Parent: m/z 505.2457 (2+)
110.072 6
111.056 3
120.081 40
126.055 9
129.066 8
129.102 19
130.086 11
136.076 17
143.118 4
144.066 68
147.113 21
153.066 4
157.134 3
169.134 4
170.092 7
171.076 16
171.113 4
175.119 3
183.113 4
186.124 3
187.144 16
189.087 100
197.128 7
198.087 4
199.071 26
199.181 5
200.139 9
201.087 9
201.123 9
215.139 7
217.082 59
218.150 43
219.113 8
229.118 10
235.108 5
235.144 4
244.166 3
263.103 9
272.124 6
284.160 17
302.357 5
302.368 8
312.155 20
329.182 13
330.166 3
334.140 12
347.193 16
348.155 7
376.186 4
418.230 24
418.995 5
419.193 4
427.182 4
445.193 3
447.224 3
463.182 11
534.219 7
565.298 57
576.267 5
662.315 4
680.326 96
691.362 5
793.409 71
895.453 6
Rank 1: DTLDFAEAK
Match confidence: 99%
Molecular formula: C44H68N10O17
Theoretical neutral mass: 1008.4764 Da
Share of listed intensity explained: 76%
Observed mass: 1008.477 Da
Order not fixed by the main ion series: D1-T2
What each peak is:
110.072 6 unassigned
111.056 3 unassigned
120.081 40 Imm-F
126.055 9 unassigned
129.066 8 unassigned
129.102 19 y1-H2O
130.086 11 y1-NH3
136.076 17 unassigned
143.118 4 unassigned
144.066 68 unassigned
147.113 21 y1
153.066 4 unassigned
157.134 3 unassigned
169.134 4 unassigned
170.092 7 unassigned
171.076 16 unassigned
171.113 4 unassigned
175.119 3 unassigned
183.113 4 unassigned
186.124 3 unassigned
187.144 16 internal TL-CO
189.087 100 a2
197.128 7 internal TL-H2O
198.087 4 unassigned
199.071 26 b2-H2O
199.181 5 unassigned
200.139 9 y2-H2O
201.087 9 internal AE
201.123 9 y2-NH3
215.139 7 internal TL
217.082 59 b2
218.150 43 y2
219.113 8 internal FA
229.118 10 internal LD
235.108 5 internal DF-CO
235.144 4 unassigned
244.166 3 unassigned
263.103 9 internal DF
272.124 6 internal AEA
284.160 17 unassigned
302.357 5 unassigned
302.368 8 unassigned
312.155 20 b3-H2O
329.182 13 y3-H2O
330.166 3 b3
334.140 12 internal DFA
347.193 16 y3
348.155 7 internal FAE
376.186 4 internal LDF
418.230 24 y4
418.995 5 unassigned
419.193 4 internal FAEA
427.182 4 b4-H2O
445.193 3 b4
447.224 3 internal LDFA
463.182 11 internal DFAE
534.219 7 unassigned
565.298 57 y5
576.267 5 unassigned
662.315 4 y6-H2O
680.326 96 y6
691.362 5 unassigned
793.409 71 y7
895.453 6 unassigned

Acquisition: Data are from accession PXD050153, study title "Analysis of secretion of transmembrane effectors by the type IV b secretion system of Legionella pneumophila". Origin (species): Legionella pneumophila. Digestion: trypsin. Fragmentation by HCD; spectra measured on Q Exactive.